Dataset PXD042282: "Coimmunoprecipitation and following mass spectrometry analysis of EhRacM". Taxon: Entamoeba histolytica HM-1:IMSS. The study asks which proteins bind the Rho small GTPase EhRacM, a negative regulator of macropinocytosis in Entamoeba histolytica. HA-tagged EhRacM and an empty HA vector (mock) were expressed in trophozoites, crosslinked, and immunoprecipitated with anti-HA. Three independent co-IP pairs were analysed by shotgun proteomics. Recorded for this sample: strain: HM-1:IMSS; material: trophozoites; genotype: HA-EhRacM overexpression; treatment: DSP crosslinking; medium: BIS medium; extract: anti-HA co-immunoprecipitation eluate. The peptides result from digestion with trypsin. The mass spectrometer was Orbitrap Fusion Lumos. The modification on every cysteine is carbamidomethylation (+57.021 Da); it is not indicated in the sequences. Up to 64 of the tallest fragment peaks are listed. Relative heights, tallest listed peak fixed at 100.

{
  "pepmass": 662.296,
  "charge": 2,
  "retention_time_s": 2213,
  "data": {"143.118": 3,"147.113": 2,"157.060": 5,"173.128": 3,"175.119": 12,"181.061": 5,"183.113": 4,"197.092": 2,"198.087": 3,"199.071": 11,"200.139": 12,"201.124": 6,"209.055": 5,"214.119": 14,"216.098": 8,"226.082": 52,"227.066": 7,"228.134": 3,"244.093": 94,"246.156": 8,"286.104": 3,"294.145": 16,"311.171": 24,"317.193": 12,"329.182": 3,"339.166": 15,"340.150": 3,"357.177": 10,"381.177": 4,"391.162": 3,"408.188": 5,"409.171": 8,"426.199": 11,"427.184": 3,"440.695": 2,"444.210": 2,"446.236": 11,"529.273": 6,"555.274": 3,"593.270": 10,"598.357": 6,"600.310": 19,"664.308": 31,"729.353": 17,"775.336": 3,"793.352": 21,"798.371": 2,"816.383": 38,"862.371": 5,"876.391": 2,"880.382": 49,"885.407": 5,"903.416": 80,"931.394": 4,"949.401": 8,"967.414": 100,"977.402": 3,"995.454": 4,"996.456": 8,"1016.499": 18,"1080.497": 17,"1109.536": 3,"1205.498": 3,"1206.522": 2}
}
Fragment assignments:
y(1) 175.119
y(2) 246.156
y(3) 317.193
y(4) 446.236
y(5) 593.270
y(6) 664.308
y(7) 793.352
y(8) 880.382
y(8) 2+ 440.695
y(9) 967.414
y(10) 1080.497
b(2) 244.093
b(3) 357.177
b(4) 444.210
y(5)-CH4SO 529.273
y(6)-CH4SO 600.310
y(7)-CH4SO 729.353
y(7)-H2O 775.336
y(8)-CH4SO 816.383
y(8)-H2O 862.371
y(9)-CH4SO 903.416
y(9)-H2O 949.401
y(10)-CH4SO 1016.499
b(2)-H2O 226.082
b(2)-NH3 227.066
b(3)-H2O 339.166
b(3)-NH3 340.150
b(4)-H2O 426.199
b(4)-NH3 427.184
a(2) 216.098
a(3) 329.182
internal-IS-CO 173.128
internal-IS-H2O 183.113
internal-NI-CO 200.139
internal-IS 201.124
internal-NI 228.134
Candidate peptides:
1. ENISSEAM[Oxidation]EAAR (prob. 0.99)
Share of listed intensity explained: 82% | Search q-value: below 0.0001 | Order not shown by the fragments: E1-N2